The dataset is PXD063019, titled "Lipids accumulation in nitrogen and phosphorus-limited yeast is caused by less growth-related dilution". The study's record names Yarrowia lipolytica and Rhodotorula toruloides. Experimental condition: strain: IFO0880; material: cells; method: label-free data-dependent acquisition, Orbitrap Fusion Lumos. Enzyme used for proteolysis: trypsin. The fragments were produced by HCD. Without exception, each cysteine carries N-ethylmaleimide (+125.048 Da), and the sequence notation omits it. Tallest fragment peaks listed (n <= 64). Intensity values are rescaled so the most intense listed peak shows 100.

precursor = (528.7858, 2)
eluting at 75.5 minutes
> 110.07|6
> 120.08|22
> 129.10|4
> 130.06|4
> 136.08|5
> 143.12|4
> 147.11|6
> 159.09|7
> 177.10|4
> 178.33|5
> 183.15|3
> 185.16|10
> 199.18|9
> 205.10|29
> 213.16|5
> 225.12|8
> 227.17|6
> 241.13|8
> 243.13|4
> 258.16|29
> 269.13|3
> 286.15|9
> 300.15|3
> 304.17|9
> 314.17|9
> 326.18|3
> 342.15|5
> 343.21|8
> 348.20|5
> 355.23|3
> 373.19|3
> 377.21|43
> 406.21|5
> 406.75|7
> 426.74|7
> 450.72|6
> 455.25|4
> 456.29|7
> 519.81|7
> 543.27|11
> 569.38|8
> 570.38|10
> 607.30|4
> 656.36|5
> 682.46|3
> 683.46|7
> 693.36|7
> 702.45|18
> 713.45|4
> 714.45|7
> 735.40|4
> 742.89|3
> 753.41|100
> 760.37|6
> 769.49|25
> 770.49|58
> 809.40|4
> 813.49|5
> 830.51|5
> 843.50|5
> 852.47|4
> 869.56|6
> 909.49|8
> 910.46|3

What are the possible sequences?
1. FGVPLHMQK (secure, 99%)

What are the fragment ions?
y6 = 753.41, y6(2+) = 377.21, b2 = 205.10, imm. F = 120.08, y4 = 543.27, b3 = 304.17, b3-H2O = 286.15, y8 = 909.49, y7(2+) = 426.74, imm. H = 110.07, y1 = 147.11, internal-PLH = 348.20, y5 = 656.36, y3 = 406.21, internal-PLHMQ = 607.30, a2 = 177.10, y8(2+) = 455.25, y1-H2O = 129.10, y7 = 852.47, b8 = 910.46, b6(2+) = 326.18

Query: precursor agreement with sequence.
The computed m/z is 528.7866; the error is therefore -1.5 ppm.

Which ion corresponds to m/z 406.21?
At m/z 406.21 the ion is y3, which denotes the last 3 residues (MQK), charge 1+.